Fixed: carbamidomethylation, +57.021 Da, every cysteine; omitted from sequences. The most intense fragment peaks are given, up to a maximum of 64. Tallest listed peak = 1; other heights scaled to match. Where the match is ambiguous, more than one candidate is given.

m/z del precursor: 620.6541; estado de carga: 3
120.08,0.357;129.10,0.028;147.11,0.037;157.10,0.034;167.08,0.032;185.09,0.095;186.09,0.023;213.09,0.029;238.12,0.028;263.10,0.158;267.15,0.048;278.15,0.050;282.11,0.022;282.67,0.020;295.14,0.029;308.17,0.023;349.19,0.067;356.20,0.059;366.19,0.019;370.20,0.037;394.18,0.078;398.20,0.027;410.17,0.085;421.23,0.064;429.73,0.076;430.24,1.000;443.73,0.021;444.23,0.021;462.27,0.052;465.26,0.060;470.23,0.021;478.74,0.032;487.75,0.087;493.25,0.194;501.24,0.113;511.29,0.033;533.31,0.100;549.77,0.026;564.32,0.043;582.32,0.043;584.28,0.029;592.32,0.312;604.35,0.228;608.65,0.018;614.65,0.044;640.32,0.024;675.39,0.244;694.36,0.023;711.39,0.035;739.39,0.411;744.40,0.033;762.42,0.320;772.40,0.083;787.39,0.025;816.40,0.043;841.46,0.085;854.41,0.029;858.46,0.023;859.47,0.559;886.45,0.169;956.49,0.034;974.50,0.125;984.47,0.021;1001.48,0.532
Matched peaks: y1 at 147.11, y2 at 278.15, y3 at 349.19, y4 at 462.27, y5 at 533.31, y6 at 604.35, y7 at 675.39, y8 at 762.42, y9 at 859.47, y9²⁺ at 430.24, y10 at 974.50, y10²⁺ at 487.75, b2 at 186.09, b4 at 394.18, b5 at 493.25, b6 at 592.32, b7 at 739.39, b7²⁺ at 370.20, b8 at 886.45, b8²⁺ at 443.73, b9 at 1001.48, b9²⁺ at 501.24, b10²⁺ at 549.77, y1-H2O at 129.10, y8-H2O at 744.40, y9-H2O at 841.46, y9-H2O²⁺ at 421.23, y10-H2O at 956.49, y10-H2O²⁺ at 478.74, b11-H2O²⁺ at 584.28, a4 at 366.19, a5 at 465.26, a6 at 564.32, a7 at 711.39, a8 at 858.46, prec-H2O³⁺ at 614.65, internal-PS-CO at 157.10, internal-PS-H2O at 167.08, internal-PS at 185.09, internal-DP at 213.09, internal-FD at 263.10, internal-FF-CO at 267.15, internal-FF at 295.14, internal-AHV at 308.17, internal-PSAAA at 398.20, internal-FFD at 410.17, internal-PSAAAI at 511.29, imm F at 120.08, b8²⁺ iso1 at 444.23
Best match: GQAHVVFFDPSAAAIAMK
Estimated confidence: high
Formula: C85H130N22O23S | Precursor error: +0.3 ppm | Explained intensity: 92% | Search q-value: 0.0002 | Source protein: Probable U2 small nuclear ribonucleoprotein B'' (msl1, Q7LL14) | Residues: 47-64 | Taxon: Schizosaccharomyces pombe

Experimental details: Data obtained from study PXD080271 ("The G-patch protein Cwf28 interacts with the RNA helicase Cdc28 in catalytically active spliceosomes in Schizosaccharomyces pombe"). The sample under study is from Schizosaccharomyces pombe. The sample: strain: h- cwf28-TAP::KanMX4; genotype: Cwf28 C-terminally TAP-tagged; material: tandem affinity purification eluate from cells; treatment: bait: Cwf28-TAP; medium: YE + 5S, 32 °C; extract: tandem affinity purification, tryptic digest. The digesting enzyme was trypsin. Instrument: LTQ Orbitrap Elite, HCD.